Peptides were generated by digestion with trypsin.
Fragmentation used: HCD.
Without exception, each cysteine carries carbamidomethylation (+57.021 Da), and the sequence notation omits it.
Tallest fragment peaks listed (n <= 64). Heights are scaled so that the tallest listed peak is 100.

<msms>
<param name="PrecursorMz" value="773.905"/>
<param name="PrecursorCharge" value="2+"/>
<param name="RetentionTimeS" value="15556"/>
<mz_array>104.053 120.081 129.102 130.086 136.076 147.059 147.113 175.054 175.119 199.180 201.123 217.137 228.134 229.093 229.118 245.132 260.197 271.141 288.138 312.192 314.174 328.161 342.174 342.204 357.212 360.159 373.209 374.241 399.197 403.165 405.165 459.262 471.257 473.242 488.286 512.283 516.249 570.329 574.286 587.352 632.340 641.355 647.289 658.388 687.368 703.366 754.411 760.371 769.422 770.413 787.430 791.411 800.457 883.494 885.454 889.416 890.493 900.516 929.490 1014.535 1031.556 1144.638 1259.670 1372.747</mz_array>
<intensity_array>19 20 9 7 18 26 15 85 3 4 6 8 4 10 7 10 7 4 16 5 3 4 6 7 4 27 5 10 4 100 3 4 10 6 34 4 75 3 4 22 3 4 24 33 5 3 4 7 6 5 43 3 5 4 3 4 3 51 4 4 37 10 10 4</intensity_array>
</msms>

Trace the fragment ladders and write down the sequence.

A neutral mass of 1545.795 Da follows from the precursor at m/z 773.905 with charge 2+.

y fragments, read from the C-terminus, starting with one water and one proton (19.018):
y1 147.113: +128.095 = K
y2 260.197: +113.084 = L/I
y3 374.241: +114.044 = N
y4 488.286: +114.045 = N
y5 587.352: +99.066 = V
y6 658.388: +71.036 = A
y7 787.430: +129.042 = E
y8 900.516: +113.086 = L/I
y9 1031.556: +131.040 = M
y10 1144.638: +113.082 = L/I
y11 1259.670: +115.032 = D
y12 1372.747: +113.077 = L/I
From the last y ion to the whole peptide (MH+): 174.06 = a mass that would fit S + S

b ions, from the N-terminus, starting at a proton (1.007):
b? 175.054: +174.047 = a mass that would fit S + S
b? 288.138: +113.084 = L/I
b? 403.165: +115.027 = D
b? 516.249: +113.084 = L/I
b? 647.289: +131.040 = M
b? 760.371: +113.082 = L/I
b? 889.416: +129.045 = E

What the steps support is [174.047 Da]LDLMLEAVNNLK; they leave the rest open. Mass does not tell L from I, so L stands for either.

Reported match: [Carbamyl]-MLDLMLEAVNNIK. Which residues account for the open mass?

The gap of 174.047 is [Carbamyl]-M, calculated 174.046.
The whole peptide comes to 1545.789 Da, against 1545.795 measured.

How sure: 99%
Peak assignments:
  104.053 immonium M
  129.102 y1-18
  130.086 y1-17
  147.059 a1
  147.113 y1
  175.054 b1
  201.123 LD-28 internal
  217.137 LM-28 internal
  228.134 NI internal
  229.093 NN internal
  229.118 LD internal
  245.132 LM internal
  260.197 y2
  288.138 b2
  314.174 LEA internal
  328.161 VNN internal
  342.174 NNI internal
  342.204 LDL internal
  357.212 y3-17
  360.159 DLM internal
  374.241 y3
  399.197 AVNN internal
  403.165 b3
  471.257 y4-17
  473.242 LDLM internal
  488.286 y4
  516.249 b4
  570.329 y5-17
  587.352 y5
  647.289 b5
  658.388 y6
  760.371 b6
  769.422 y7-18
  787.430 y7
  883.494 y8-17
  889.416 b7
  900.516 y8
  1014.535 y9-17
  1031.556 y9
  1144.638 y10
  1259.670 y11
  1372.747 y12